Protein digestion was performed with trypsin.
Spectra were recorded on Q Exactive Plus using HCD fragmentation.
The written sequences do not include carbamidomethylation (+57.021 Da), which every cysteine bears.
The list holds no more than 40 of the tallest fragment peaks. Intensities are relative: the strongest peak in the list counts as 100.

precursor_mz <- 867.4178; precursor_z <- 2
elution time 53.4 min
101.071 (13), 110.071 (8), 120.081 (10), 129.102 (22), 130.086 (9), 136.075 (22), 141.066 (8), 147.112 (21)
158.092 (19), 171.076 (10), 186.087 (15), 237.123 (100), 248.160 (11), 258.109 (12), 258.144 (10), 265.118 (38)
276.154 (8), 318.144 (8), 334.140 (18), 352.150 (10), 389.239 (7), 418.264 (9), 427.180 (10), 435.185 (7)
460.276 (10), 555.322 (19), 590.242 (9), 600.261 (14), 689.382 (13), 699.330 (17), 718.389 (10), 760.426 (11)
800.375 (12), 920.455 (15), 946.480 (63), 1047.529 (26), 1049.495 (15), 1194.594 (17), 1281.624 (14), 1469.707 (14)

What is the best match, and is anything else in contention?
TYSTSFTPMYHAVTK [high, 99%]

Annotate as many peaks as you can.
110.071 immonium H | 120.081 immonium F | 129.102 y1-H2O+ | 130.086 y1-NH3+ | 136.075 immonium Y | 147.112 y1+ | 237.123 a2+ | 248.160 y2+ | 265.118 b2+ | 334.140 b3-H2O+ | 352.150 b3+ | 418.264 y4+ | 435.185 b4-H2O+ | 555.322 y5+ | 600.261 int. PMYHA | 699.330 int. PMYHAV | 718.389 y6+ | 946.480 y8+ | 1047.529 y9+ | 1194.594 y10+ | 1281.624 y11+ | 1469.707 y13+

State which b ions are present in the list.
b2 and b3.

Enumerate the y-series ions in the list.
y1, y2, y4, y5, y6, y8, y9, y10, y11 and y13.

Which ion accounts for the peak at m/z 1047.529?
The identity of the m/z 1047.529 peak is y9+: the last 9 residues (TPMYHAVTK), charge 1+.

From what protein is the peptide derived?
Glutathione reductase, mitochondrial (GSR, P00390), residues 442 to 456.